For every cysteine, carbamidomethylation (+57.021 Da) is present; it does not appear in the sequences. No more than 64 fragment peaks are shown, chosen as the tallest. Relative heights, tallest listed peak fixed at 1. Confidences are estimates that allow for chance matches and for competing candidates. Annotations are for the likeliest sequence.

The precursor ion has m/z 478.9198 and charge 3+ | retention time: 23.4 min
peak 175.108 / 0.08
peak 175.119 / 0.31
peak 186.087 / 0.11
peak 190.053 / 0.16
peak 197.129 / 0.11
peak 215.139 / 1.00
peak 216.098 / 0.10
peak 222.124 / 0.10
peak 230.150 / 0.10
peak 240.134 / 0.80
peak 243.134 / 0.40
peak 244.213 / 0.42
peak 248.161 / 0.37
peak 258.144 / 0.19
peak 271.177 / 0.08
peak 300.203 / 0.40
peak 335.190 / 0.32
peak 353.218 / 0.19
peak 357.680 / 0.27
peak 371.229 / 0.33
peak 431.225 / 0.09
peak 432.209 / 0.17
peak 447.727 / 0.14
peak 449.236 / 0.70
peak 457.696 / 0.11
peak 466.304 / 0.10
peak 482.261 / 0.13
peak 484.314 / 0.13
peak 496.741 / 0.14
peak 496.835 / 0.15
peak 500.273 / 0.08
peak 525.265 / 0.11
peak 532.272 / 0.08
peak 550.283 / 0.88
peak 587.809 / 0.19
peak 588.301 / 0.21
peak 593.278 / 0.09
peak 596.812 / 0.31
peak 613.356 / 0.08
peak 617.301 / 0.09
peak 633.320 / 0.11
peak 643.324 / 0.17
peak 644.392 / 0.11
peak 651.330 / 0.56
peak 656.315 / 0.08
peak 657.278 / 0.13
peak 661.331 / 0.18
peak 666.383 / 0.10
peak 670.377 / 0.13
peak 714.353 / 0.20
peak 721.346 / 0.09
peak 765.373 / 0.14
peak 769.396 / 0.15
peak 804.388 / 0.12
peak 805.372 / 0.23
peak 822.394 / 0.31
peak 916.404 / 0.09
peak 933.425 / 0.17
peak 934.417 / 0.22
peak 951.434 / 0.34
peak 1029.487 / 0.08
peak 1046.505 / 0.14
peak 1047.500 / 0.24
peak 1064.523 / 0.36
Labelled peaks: 215.14 a2 | 216.10 int(NT) | 230.15 y2-H2O | 240.13 int(EK-H2O) | 243.13 b2 | 248.16 y2 | 258.14 int(EK) | 335.19 y3 | 353.22 b3-H2O | 371.23 b3 | 431.23 y4-H2O | 432.21 y4-NH3 | 449.24 y4 | 466.30 b4-H2O | 484.31 b4 | 500.27 int(EKLE) | 532.27 y5-H2O | 550.28 y5 | 587.81 y11-H2O++ | 588.30 y11-NH3++ | 596.81 y11++ | 613.36 b5 | 633.32 y6-H2O | 651.33 y6 | 661.33 y12++ | 670.38 b6 | 765.37 y7 | 804.39 y8-H2O | 805.37 y8-NH3 | 822.39 y8 | 933.43 y9-H2O | 934.42 y9-NH3 | 951.43 y9 | 1046.51 y10-H2O | 1047.50 y10-NH3 | 1064.52 y10
Matches: {"LEKLEGNTTNSTK": "firm, 99%"}
Mods: none
Formula: C59H103N17O24
Precursor error: +1.0 ppm
Measured neutral mass: 1433.738 Da

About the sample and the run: Species sampled: Entamoeba histolytica HM-1:IMSS. Conditions of this sample: strain: HM-1:IMSS; material: trophozoites; genotype: empty vector (pEhEx-HA mock); treatment: DSP crosslinking; medium: BIS medium; extract: anti-HA co-immunoprecipitation eluate. Cleavage enzyme: trypsin. Mass spectrometer: Orbitrap Fusion Lumos.